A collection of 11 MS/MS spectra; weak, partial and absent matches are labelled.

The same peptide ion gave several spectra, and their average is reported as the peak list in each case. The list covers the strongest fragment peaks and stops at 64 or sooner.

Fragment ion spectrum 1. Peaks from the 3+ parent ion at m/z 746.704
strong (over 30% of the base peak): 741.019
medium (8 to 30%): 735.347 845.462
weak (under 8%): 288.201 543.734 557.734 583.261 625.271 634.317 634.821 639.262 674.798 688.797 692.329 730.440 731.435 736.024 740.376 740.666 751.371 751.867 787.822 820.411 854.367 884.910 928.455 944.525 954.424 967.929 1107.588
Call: QLTQEHPHC(cam)YVDTLLDLR
How sure: 0.90
Elemental formula: C97H152N28O31S
Matched intensity: 68%
Residues the ladder does not order: Q1-H6, P7-H8, T13-D16, L17-R18
Annotated peaks: 288.201 y2, 557.734 b9-17^2+, 634.317 y10^2+, 639.262 b10-17^2+, 688.797 b11-17^2+, 730.440 y6, 741.019 precursor-17^3+, 751.371 y12^2+, 845.462 y7, 944.525 y8, 1107.588 y9

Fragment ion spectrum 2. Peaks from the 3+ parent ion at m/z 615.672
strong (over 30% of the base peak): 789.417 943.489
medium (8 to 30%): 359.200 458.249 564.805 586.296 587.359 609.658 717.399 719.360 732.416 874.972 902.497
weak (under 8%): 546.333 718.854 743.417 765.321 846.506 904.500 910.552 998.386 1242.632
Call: PVLVHGGGPEIN(deam)SWLLR
How sure: 0.99
Elemental formula: C85H133N23O23
Matched intensity: 74%
Residues the ladder does not order: P1-V4, P9-E10, W14-R17
Annotated peaks: 359.200 b8^2+, 546.333 b5, 564.805 y9^2+, 586.296 b12^2+, 587.359 y4, 609.658 precursor-18^3+, 717.399 b8, 718.854 y13^2+, 789.417 y6, 902.497 y7, 943.489 b10, 1242.632 y11

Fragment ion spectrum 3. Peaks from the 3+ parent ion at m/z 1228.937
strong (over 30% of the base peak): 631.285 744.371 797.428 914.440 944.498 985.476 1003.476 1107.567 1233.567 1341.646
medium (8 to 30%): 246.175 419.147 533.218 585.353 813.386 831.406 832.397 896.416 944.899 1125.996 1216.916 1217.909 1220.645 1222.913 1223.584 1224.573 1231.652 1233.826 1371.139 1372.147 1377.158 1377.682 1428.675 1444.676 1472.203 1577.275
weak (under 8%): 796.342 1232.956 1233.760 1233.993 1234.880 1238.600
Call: SSEDIVLSTAPEDEPTHWQQTILYFPDPIEVK
How sure: 0.90
Elemental formula: C167H250N38O56
Matched intensity: 71%
Residues the ladder does not order: S1-I5, P11-Q20, T21-I22, P26-D27, P28-E30, V31-K32
Annotated peaks: 246.175 y2, 585.353 y5, 631.285 b6, 744.371 b7, 797.428 y7, 813.386 b8-18, 831.406 b8, 832.397 b8 isotope, 914.440 b9-18, 944.498 y8, 985.476 b10-18, 1003.476 b10, 1107.567 y9, 1125.996 b20^2+, 1220.645 y10, 1222.913 precursor-18^3+, 1341.646 y22^2+, 1371.139 b24^2+, 1377.158 y23^2+, 1377.682 y23^2+ isotope, 1444.676 b25^2+, 1577.275 y27^2+

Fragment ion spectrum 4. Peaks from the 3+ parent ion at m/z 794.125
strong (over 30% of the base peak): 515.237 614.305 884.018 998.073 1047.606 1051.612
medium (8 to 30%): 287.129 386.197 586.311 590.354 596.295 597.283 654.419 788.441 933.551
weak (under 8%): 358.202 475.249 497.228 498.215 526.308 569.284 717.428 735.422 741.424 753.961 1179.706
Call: TGQVEVPYTLLKPTAQPGLVLR
How sure: 0.90
Elemental formula: C109H182N28O31
Matched intensity: 96%
Residues the ladder does not order: T1-G2, P7-Y8, T9-L11, P13-Q16, P17-R22
Annotated peaks: 287.129 b3, 358.202 a4, 386.197 b4, 475.249 internal-PYTL, 497.228 b5-18, 498.215 b5-17, 515.237 b5, 526.308 y10^2+, 586.311 a6, 590.354 y11^2+, 596.295 b6-18, 597.283 b6-17, 614.305 b6, 654.419 y6, 741.424 y20^3+, 753.961 y14^2+, 788.441 precursor-17^3+, 884.018 y16^2+, 933.551 y17^2+, 998.073 y18^2+, 1047.606 y19^2+, 1051.612 y10, 1179.706 y11

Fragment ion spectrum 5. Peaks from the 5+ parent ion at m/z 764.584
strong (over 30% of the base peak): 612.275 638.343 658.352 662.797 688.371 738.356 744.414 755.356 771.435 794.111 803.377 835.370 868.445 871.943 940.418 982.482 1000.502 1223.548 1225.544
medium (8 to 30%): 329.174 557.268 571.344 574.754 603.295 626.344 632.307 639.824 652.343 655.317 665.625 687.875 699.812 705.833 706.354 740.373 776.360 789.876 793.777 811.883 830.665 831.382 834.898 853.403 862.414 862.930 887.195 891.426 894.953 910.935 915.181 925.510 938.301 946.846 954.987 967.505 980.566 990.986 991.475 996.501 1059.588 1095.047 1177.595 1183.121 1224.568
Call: QEPFPATHEEIHPTAILSVVANLTPWSDHNQSPR
How sure: 0.60
Also possible: none of these (confidence 0.40)
Annotated peaks: 329.174 internal-NLT, 574.754 b10-18^2+, 612.275 y10^2+, 662.797 y11^2+, 699.812 b12-18^2+, 738.356 y6, 776.360 y13^2+, 803.377 y14-17^2+, 811.883 y14^2+, 834.898 b15-17^2+, 835.370 y7-18, 853.403 y7, 910.935 y16^2+, 940.418 y8, 990.986 b18-18^2+, 991.475 b18-17^2+, 1223.548 y10, 1224.568 y10 isotope

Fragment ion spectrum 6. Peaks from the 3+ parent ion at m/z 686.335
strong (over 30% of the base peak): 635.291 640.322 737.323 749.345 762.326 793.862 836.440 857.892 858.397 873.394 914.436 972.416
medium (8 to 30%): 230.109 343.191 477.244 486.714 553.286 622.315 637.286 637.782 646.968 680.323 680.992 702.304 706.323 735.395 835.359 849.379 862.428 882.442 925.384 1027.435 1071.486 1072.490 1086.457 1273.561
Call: TQLQLAEAMVHEASNMQR
How sure: 0.99
Elemental formula: C84H141N27O29S2
Matched intensity: 50%
Residues the ladder does not order: T1-Q2, A6-E7, A8-M9, S14-R18
Annotated peaks: 230.109 b2, 343.191 b3, 486.714 y8^2+, 635.291 y5, 637.286 y11^2+, 680.323 precursor-18^3+, 706.323 y6, 737.323 y13^2+, 793.862 y14^2+, 835.359 y7, 849.379 y15-17^2+, 857.892 y15^2+, 858.397 y15^2+ isotope, 914.436 y16^2+, 972.416 y8, 1071.486 y9, 1072.490 y9 isotope, 1273.561 y11

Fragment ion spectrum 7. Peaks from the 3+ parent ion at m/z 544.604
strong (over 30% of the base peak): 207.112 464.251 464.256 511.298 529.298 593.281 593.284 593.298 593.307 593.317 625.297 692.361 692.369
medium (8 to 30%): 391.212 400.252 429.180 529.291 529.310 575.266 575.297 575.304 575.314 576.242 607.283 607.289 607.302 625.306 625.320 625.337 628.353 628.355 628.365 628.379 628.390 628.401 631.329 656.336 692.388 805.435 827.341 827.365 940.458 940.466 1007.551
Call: SFQYVSDLVEGLM(ox)K
How sure: 0.90
Elemental formula: C73H114N16O24S
Matched intensity: 40%
Residues the ladder does not order: S1-V5, S6-D7, G11-K14
Annotated peaks: 207.112 a2, 400.252 y4-64, 464.256 y4, 529.298 y5-64, 575.297 y5-18, 593.298 y5, 607.289 b5-18, 625.297 b5, 628.365 y6-64, 692.361 y6, 805.435 y7, 827.365 b7, 940.458 b8

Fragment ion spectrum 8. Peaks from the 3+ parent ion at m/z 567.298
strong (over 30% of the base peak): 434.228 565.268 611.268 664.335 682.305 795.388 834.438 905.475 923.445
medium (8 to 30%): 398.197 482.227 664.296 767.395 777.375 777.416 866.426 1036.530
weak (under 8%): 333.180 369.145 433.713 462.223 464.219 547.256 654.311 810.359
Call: SHGSIEALAGLVMTSAR
How sure: 0.99
Elemental formula: C71H122N22O24S
Matched intensity: 99%
Residues the ladder does not order: S1-S4, S15-R17
Annotated peaks: 333.180 y3, 369.145 b4, 398.197 b8^2+, 433.713 b9^2+, 434.228 y4, 462.223 b10^2+, 464.219 b5-18, 482.227 b5, 547.256 y5-18, 565.268 y5, 611.268 b6, 654.311 a7, 664.296 b7-18, 664.335 y6, 682.305 b7, 767.395 a8, 777.375 b8-18, 777.416 y7, 795.388 b8, 834.438 y8, 866.426 b9, 905.475 y9, 923.445 b10, 1036.530 b11

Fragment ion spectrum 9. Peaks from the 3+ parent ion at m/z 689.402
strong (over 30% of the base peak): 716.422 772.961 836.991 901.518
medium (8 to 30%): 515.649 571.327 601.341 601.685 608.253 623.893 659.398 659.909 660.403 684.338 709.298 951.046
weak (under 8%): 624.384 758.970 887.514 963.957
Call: RVPFAPLRPVLANLQEVF
How sure: 0.90
Elemental formula: C98H156N26O23
Matched intensity: 79%
Residues the ladder does not order: R1-A5, P6-L11
Annotated peaks: 571.327 b5, 623.893 b11^2+, 624.384 b11^2+ isotope, 659.398 b12^2+, 659.909 b12^2+ isotope, 660.403 b12^2+ 2nd isotope, 716.422 b13^2+, 772.961 b14^2+, 836.991 b15^2+, 901.518 b16^2+, 951.046 b17^2+

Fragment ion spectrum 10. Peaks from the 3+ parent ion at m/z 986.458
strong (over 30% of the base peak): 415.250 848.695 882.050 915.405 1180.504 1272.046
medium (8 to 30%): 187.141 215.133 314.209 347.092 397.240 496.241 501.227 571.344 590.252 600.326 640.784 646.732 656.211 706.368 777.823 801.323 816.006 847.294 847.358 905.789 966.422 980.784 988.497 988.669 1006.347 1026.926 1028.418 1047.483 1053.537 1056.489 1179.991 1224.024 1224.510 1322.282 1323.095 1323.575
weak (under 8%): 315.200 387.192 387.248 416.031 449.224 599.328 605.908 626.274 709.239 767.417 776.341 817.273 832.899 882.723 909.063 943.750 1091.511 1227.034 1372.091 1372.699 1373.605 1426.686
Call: TLVTPSPAPTSSSQAQEYHQDAAPEC(cam)GK
How sure: 0.90
Elemental formula: C124H193N35O47S
Matched intensity: 48%
Residues the ladder does not order: T1-L2, P5-S6, P7-A8, P9-Q20, D21-A23, P24-K28
Annotated peaks: 187.141 a2, 215.133 b2, 314.209 b3, 347.092 internal-EC(cam)G, 397.240 b4-18, 415.250 b4, 571.344 a6, 590.252 y5, 599.328 b6, 767.417 b8, 847.358 y8, 882.050 y25^3+, 980.784 precursor-17^3+, 1047.483 b20-17^2+, 1179.991 y22^2+, 1180.504 y22^2+ isotope, 1224.024 b24-18^2+, 1224.510 b24-18^2+ isotope, 1272.046 y24^2+, 1372.091 y26^2+

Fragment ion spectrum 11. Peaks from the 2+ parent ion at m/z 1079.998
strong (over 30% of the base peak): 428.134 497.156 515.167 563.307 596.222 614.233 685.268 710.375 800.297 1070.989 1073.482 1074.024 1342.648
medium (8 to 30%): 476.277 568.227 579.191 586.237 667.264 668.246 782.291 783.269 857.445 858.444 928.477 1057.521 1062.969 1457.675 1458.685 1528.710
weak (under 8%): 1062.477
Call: QSDNSVADPSTEAFFSSTLR
How sure: 0.90
Elemental formula: C91H139N25O36
Matched intensity: 58%
Residues the ladder does not order: Q1-V6, P9-T11, S17-R20
Annotated peaks: 428.134 b4-17, 476.277 y4, 515.167 b5-17, 563.307 y5, 614.233 b6-17, 685.268 b7-17, 710.375 y6, 800.297 b8-17, 857.445 y7, 928.477 y8, 1057.521 y9, 1070.989 precursor-18^2+, 1342.648 y12, 1457.675 y13, 1458.685 y13 isotope, 1528.710 y14

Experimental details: The sample originates from Zea mays. The method of fragmentation was CID.